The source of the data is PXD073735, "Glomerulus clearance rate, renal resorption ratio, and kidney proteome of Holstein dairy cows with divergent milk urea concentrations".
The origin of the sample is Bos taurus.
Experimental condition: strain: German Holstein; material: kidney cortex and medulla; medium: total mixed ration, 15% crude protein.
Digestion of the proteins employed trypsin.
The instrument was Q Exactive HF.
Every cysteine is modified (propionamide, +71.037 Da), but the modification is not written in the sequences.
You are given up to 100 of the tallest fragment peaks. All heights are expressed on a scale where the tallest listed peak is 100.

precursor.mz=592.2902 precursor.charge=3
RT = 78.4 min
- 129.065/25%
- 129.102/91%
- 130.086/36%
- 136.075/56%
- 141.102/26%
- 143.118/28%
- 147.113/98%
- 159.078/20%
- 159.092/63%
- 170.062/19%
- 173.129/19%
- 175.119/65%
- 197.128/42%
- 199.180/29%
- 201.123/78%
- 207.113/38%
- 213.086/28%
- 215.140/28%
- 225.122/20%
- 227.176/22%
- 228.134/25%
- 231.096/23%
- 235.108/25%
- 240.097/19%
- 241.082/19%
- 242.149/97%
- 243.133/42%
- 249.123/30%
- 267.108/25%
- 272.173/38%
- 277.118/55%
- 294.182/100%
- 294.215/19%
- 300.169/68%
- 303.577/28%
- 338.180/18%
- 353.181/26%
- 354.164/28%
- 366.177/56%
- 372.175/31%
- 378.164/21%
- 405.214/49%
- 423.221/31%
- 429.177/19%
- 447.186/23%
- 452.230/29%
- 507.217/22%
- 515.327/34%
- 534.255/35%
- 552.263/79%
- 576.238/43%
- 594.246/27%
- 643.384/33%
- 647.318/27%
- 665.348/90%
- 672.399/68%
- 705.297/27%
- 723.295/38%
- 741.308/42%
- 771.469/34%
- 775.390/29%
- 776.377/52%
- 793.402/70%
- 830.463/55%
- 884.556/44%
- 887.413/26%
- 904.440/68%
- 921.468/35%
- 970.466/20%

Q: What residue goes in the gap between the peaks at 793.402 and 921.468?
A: The match is glutamine (Q): gap 128.066, residue mass 128.059.

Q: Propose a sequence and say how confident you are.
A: FSTEFELQQLEEFK
Confidence in the match: secure, 99%

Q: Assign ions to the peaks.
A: y1 +K = 147.11, y2 +F = 294.18, y3 +E = 423.22, y4 +E = 552.26, y5 +L = 665.35, y6 +Q = 793.40, y7 +Q = 921.47, b2 +FS = 235.11, b6 = 741.31, y1-H2O = 129.10, y1-NH3 = 130.09, y3-H2O = 405.21, y4-H2O = 534.26, y6-H2O = 775.39, y6-NH3 = 776.38, y7-NH3 = 904.44, y7-H2O++ = 452.23, y10-NH3++ = 647.32, b4-H2O = 447.19, b5-H2O = 594.25, b6-H2O = 723.30, a2 = 207.11, int(LEE-H2O) = 354.16, int(LEE) = 372.18, int(TEF) = 378.16

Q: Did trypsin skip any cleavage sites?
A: None were missed.

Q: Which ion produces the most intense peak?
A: What appears at m/z 294.182 is y2, namely the last 2 residues (FK), charge 1+.